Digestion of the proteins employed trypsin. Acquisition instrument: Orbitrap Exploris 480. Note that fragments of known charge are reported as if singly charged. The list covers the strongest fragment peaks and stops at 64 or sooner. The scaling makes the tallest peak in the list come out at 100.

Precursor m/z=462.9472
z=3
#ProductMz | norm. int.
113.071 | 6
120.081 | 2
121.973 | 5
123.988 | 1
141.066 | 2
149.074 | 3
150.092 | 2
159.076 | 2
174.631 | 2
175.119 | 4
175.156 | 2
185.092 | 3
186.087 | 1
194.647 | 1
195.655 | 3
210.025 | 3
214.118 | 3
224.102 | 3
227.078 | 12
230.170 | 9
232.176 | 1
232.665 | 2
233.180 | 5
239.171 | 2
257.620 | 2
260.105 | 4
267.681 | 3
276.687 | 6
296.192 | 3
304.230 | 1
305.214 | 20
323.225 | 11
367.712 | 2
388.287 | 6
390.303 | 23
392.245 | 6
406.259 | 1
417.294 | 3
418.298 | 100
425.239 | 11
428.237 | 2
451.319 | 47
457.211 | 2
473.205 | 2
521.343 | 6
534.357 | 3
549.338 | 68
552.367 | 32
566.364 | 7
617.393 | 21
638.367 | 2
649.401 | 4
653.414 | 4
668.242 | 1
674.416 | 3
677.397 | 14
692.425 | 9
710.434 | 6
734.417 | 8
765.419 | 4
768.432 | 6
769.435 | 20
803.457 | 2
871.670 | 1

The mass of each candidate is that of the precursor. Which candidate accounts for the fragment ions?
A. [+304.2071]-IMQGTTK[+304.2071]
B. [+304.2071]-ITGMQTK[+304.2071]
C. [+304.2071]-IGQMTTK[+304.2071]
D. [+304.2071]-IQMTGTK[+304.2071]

Selected: A, [+304.2071]-IMQGTTK[+304.2071].

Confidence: 0.99
Ion assignments:
451.319	y1
552.367	y2
276.687	y2(2+)
653.414	y3
710.434	y4
418.298	b1
549.338	b2
677.397	b3
734.417	b4
534.357	y2-18
267.681	y2-18(2+)
692.425	y4-18
390.303	a1
521.343	a2
649.401	a3
141.066	internal GT-18
159.076	internal GT
186.087	internal QG
260.105	internal MQ
305.214	whole tag